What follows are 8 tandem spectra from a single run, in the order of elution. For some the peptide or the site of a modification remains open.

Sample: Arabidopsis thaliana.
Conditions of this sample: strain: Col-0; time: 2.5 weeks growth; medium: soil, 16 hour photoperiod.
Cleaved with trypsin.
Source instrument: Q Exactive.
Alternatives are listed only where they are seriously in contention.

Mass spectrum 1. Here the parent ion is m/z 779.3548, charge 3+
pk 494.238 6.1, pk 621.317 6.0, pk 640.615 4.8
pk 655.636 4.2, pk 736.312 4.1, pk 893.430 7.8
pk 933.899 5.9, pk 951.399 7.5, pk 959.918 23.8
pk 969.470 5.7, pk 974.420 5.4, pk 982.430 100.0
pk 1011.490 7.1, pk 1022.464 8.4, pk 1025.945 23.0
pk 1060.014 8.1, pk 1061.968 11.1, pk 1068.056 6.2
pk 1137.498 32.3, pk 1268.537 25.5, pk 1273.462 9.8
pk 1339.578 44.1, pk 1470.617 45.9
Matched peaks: y5 (621.317), y8 +SNA (893.430), y9 +E (1022.464), y10 +D (1137.498), y17++ (933.899), y18++ +P (982.430), y19++ +S (1025.945)
Rank 1: TIASPGHGIM[Oxidation]AM[Oxidation]DESNATC[Carbamidomethyl]GKR
Posterior probability: 75%
Other candidates: TIASP[Oxidation]GHGIM[Oxidation]AMDESNATC[Carbamidomethyl]GKR [5%]; TIASPGH[Oxidation]GIM[Oxidation]AMDESNATC[Carbamidomethyl]GKR [5%]

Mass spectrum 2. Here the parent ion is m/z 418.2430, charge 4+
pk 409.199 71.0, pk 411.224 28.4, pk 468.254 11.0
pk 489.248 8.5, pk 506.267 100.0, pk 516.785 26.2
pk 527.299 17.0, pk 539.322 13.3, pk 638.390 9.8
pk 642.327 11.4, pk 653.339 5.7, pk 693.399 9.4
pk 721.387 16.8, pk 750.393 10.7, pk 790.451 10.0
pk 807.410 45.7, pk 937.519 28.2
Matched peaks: y4 (506.267), y5 +F (653.339), y6 +P (750.393), y7 +G (807.410), y8++ +K (468.254), y9++ +P (516.785), b6 (638.390), y4-NH3 (489.248), int(PVVD) (411.224), int(PKGPF) (527.299)
Rank 1: VKPVVDPKGPFPFSR
Posterior probability: 90%
Precursor mass error: +4.6 ppm | Share of listed intensity explained: 62% | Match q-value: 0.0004

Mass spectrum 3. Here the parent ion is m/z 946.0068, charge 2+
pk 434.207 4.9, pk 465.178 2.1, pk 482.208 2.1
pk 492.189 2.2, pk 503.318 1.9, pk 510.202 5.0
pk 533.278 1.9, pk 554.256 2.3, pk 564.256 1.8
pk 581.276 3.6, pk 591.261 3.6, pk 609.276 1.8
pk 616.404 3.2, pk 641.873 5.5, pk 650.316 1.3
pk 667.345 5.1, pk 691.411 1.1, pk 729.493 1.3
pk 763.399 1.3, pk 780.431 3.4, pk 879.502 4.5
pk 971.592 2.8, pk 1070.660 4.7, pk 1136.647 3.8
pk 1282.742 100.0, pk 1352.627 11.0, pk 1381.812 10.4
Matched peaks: y4 (503.318), y5 +I (616.404), y6 +I (729.493), y8 +NQ (971.592), y9 +V (1070.660), y11 +PD (1282.742), y11++ (641.873), y12 +V (1381.812), y12++ (691.411), b5 (510.202), b6 +V (609.276), b5-H2O (492.189), b6-H2O (591.261), a5 (482.208), a6 (581.276), int(PDVNQ) (554.256), int(PDVNQI) (667.345)
Rank 1: YTGGMVPDVNQIIVKEK
Posterior probability: 90%
Precursor mass error: +3.7 ppm | Share of listed intensity explained: 81% | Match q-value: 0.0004

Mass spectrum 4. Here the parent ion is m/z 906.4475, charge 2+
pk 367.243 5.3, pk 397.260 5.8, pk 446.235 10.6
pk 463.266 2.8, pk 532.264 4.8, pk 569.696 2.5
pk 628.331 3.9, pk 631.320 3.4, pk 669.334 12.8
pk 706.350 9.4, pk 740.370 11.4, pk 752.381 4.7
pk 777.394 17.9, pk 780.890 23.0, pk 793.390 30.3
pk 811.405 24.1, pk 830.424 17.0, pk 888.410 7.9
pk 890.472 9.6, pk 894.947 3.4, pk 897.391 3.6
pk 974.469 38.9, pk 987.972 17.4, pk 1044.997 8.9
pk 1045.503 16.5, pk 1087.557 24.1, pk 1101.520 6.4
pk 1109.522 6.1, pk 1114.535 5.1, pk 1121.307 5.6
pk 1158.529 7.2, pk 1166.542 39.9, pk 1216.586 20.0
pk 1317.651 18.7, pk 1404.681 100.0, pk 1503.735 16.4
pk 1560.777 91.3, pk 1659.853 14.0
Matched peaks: none
Rank 1: unknown

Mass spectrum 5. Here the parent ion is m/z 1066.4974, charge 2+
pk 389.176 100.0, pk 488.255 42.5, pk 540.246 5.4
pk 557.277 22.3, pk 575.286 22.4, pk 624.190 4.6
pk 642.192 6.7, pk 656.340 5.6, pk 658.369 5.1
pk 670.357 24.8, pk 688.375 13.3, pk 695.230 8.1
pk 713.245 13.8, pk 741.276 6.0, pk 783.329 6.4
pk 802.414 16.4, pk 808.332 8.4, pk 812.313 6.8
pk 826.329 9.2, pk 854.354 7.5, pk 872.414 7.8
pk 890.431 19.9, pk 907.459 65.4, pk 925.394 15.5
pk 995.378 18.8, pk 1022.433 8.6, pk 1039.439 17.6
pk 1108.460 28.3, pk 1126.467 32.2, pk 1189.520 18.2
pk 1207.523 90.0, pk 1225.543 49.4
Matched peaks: none
Rank 1: no confident match

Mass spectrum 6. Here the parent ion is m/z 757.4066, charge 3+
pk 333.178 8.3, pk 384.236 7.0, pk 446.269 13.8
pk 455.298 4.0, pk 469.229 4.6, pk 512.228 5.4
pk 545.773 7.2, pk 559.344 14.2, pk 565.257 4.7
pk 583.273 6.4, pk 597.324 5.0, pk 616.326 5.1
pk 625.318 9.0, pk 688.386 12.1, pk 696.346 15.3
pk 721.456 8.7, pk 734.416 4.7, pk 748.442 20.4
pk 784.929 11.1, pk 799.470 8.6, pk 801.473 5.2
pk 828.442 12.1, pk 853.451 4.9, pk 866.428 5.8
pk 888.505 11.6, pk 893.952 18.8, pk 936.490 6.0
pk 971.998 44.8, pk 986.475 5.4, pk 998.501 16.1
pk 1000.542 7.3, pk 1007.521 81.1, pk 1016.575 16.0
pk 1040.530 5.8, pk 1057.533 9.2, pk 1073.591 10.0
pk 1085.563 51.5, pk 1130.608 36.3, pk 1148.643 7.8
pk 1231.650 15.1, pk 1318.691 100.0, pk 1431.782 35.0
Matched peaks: none
Rank 1: not identified
Seems to contain ions of: VGVAGVMSHISTGGGASLELLEGK/3 at m/z 757.07, with y3 (333.178), y5 (559.344), y6 (688.386), y7 (801.473), y8 (888.505), y12 (1130.608), y13 (1231.650), y14 (1318.691)

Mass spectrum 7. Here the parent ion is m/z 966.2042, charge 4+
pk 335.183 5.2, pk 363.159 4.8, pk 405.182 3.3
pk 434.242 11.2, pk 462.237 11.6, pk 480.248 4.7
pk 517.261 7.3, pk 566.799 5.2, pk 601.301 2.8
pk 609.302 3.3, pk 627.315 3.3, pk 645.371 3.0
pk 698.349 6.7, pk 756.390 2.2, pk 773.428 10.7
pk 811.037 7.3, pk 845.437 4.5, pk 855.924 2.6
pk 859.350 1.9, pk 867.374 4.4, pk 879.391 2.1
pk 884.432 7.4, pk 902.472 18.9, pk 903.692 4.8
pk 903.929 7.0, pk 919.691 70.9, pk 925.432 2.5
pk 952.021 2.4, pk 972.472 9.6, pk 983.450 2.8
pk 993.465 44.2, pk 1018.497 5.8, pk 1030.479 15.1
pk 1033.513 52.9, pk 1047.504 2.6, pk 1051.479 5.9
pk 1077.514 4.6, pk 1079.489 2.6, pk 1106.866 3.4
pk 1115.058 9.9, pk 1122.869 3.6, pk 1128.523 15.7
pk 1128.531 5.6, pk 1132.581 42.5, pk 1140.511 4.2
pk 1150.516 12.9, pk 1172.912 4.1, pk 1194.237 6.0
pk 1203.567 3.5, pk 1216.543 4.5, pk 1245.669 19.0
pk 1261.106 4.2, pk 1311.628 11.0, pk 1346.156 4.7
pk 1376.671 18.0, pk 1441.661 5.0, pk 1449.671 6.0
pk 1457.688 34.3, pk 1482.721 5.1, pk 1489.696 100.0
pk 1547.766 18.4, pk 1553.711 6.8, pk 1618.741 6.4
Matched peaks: y5 (645.371), y6 +Q (773.428), y7 +E (902.472), y8 +M (1033.513), y8++ (517.261), y9 +V (1132.581), y9++ (566.799), y10 +L (1245.669), y13 +GNM (1547.766), y14++ +Y (855.924), y24++ (1489.696), y24+++ (993.465), y25++ +Q (1553.711), y30++++ (919.691), b5 (480.248), b6 +F (627.315), b5-H2O (462.237), b6-H2O (609.302), int(FEQ) (405.182), int(PVFEQ) (601.301), int(PPVFEQ) (698.349)
Rank 1: EGPPVFEQPEMTYEKLM[Oxidation]EYGNMLVMEQENVKR
Posterior probability: 55%
Other candidates: EGPPVFEQPEM[Oxidation]TYEKLMEYGNMLVMEQENVKR [35%]

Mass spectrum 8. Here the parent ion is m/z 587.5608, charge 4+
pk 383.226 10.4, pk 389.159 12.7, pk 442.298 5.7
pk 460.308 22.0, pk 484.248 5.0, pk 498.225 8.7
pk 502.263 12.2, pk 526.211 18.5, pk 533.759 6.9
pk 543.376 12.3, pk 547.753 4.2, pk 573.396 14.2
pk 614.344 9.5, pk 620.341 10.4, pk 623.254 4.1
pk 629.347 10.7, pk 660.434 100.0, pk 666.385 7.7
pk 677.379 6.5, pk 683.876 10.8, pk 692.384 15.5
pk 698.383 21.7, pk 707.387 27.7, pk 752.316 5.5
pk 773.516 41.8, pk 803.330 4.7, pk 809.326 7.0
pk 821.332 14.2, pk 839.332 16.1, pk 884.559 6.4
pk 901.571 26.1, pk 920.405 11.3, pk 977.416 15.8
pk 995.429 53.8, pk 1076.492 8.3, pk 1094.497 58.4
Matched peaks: y8 (995.429), y9 +V (1094.497), y9++ (547.753), b7 (614.344), y8-H2O (977.416), y9-H2O (1076.492)
Rank 1: GLATASLQGRAQVVPDQYTESR
Posterior probability: 60%
Other candidates: something else [40%]